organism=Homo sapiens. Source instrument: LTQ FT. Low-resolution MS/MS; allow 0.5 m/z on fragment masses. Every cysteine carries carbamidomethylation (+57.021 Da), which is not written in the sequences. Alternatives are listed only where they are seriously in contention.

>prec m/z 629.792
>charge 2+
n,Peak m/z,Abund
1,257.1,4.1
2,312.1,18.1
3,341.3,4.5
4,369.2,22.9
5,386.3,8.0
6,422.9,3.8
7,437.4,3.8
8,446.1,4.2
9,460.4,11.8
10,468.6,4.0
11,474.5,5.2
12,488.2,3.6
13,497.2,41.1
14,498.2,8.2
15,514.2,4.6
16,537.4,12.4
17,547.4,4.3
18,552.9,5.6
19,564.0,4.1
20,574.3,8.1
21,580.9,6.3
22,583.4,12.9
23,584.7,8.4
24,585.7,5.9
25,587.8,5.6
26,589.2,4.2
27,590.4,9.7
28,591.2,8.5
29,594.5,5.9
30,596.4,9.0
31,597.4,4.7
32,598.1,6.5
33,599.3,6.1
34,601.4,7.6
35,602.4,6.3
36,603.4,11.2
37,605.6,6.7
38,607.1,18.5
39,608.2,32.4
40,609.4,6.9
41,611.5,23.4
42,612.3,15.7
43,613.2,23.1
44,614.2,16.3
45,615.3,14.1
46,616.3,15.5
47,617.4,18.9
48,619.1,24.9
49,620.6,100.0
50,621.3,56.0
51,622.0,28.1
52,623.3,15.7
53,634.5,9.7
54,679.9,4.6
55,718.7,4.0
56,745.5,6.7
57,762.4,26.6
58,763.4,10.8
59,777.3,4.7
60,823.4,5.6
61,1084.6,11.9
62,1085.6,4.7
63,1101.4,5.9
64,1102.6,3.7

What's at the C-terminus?
Arginine (R).

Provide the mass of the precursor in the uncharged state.
Using (m/z − 1.00728) × 2, the mass is 1257.569 Da.

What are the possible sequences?
#1 [Ammonia-loss]-CPAGQQPPQHR (confident, 99%)

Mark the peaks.
537.4 y4 | 634.5 y5 | 762.4 y6 | 369.2 b4 | 497.2 b5 | 1084.6 b10 | 617.4 y5-17 | 745.5 y6-17 | 608.2 b6-17 | 341.3 a4 | 312.1 b3 or y2 | 620.6 p-18(2+) | 498.2 b5 isotope | 763.4 y6 isotope | 1085.6 b10 isotope

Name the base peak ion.
At m/z 620.6 the ion is p-18(2+), which denotes the whole peptide after loss of water.

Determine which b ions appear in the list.
b4, b5 and b10.

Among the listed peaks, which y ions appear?
y4, y5 and y6.